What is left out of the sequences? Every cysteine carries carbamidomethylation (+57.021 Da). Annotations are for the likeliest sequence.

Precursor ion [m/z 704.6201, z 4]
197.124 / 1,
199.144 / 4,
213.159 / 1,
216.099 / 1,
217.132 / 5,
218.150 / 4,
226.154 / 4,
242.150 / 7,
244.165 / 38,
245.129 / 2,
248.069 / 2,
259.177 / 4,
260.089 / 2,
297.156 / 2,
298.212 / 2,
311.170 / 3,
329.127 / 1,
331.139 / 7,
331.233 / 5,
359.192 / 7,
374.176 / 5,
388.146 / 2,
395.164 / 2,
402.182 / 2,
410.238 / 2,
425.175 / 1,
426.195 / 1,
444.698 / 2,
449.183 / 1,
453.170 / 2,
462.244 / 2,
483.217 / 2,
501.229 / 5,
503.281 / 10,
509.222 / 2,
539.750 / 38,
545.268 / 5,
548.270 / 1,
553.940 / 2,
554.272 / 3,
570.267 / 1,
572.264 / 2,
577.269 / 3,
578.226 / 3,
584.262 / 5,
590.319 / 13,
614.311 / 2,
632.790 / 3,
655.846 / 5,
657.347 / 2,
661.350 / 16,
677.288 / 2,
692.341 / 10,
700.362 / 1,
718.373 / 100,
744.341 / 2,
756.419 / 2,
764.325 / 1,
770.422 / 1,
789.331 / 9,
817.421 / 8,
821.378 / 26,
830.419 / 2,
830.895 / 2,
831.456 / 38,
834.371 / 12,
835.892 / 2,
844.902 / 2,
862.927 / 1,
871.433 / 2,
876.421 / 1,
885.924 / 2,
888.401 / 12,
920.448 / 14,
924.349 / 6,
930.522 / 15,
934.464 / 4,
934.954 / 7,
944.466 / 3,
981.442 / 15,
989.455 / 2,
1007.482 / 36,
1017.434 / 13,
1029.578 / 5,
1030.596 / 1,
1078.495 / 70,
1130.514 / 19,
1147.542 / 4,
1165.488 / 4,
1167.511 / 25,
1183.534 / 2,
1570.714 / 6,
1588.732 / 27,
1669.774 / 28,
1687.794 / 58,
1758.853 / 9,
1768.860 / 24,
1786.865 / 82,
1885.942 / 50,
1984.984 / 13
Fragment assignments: [(218.150, "y2"), (331.233, "y3"), (503.281, "y5"), (590.319, "y6"), (661.350, "y7"), (718.373, "y8"), (831.456, "y9"), (930.522, "y10"), (1029.578, "y11"), (453.170, "b4"), (789.331, "b8"), (395.164, "b8^2"), (888.401, "b9"), (444.698, "b9^2"), (1017.434, "b10"), (509.222, "b10^2"), (1130.514, "b11"), (744.341, "b14^2"), (1588.732, "b15"), (1687.794, "b16"), (1786.865, "b17"), (1885.942, "b18"), (1984.984, "b19"), (770.422, "y16-H2O^2"), (1570.714, "b15-H2O"), (1669.774, "b16-H2O"), (835.892, "b16-NH3^2"), (1768.860, "b17-H2O"), (934.464, "b18-H2O^2"), (934.954, "b18-NH3^2"), (425.175, "a4"), (700.362, "p-NH3^4"), (199.144, "internal-VV"), (213.159, "internal-VL"), (216.099, "internal-NT"), (260.089, "internal-SGD"), (298.212, "internal-VVV")]
Peptide: (ac)-ASDHHGAAVELKDNTVVVVLGASGDLAK - 0.99
PTMs: acetylation on the N-terminus
Calculated mass: 2814.4512 Da
Precursor error: +0.0 ppm
Share of listed intensity explained: 57%
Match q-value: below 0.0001
Protein match: Glucose-6-phosphate 1-dehydrogenase (SMACR_04606, A0A8S8ZYY3)
Residues: 2-29
Probably mixed in: AGLCSVEFWDPK, charge 2, m/z 704.83; its peaks: b3 242.150, y2 244.165, y3 359.192, b4 402.182, y4 545.268, y5 692.341, y6 821.378, y7 920.448, y8 1007.482, b10 1165.488, y9 1167.511

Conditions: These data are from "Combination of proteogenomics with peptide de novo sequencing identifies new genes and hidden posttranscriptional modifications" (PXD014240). Sample from Sordaria macrospora. Conditions of this sample: strain: R19027 (wild type); genotype: wild type; genome: PRJNA391581; material: mycelium; time: 7 days; medium: BMM liquid medium; method: trypsin digestion, pH 8. Digest: trypsin.